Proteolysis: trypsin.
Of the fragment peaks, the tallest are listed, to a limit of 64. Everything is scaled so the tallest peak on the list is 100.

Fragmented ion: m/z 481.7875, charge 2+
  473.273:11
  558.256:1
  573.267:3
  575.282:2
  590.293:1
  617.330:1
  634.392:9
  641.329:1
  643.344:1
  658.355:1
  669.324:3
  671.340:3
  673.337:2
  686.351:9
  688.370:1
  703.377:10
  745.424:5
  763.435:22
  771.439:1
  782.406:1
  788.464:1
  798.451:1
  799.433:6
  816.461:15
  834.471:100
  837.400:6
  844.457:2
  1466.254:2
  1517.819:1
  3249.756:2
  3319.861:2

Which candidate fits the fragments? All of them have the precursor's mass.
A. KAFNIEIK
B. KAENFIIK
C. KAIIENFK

It's B: KAENFIIK. Ion matches (b and y): 4 for A, 6 for B and 3 for C.

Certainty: very high
Identified fragments:
634.392: y5+
763.435: y6+
834.471: y7+
590.293: b5+
703.377: b6+
816.461: b7+
745.424: y6-H2O+
573.267: b5-NH3+
686.351: b6-NH3+
798.451: b7-H2O+
799.433: b7-NH3+
788.464: a7+
473.273: p-NH3++